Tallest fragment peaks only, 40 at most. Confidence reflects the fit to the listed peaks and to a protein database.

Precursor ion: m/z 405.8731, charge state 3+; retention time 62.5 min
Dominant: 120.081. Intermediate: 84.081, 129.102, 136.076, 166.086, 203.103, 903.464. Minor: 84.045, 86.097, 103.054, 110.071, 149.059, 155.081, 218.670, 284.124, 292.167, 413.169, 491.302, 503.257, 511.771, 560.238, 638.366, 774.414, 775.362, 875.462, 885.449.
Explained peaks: 166.086 [y1] | 292.167 [b2] | 491.302 [b4] | 774.414 [b7] | 903.464 [b8] | 885.449 [b8-18] | 875.462 [a8] | 155.081 [internal PG] | 284.124 [internal PGE] | 413.169 [internal PGEE] | 560.238 [internal PGEEF] | 84.045 [immonium E-18] | 84.081 [immonium K-17] | 120.081 [immonium F] | 136.076 [immonium Y]
Best candidate: KYKAPGEEFF
Est. probability: 99%
PTMs: none | Calculated monoisotopic mass: 1214.5972 Da | Explained intensity: 86% | Cleavages seen: 5 of 9 | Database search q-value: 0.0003 | Order taken from the database: K1-Y2, K3-A4, P5-E7

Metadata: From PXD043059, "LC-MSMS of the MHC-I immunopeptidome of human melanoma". Source species: Homo sapiens. The sample: extract: MHC class I immunoprecipitated peptides. Digestion: none; peptides measured without protease treatment. Mass spectrometer: orbitrap.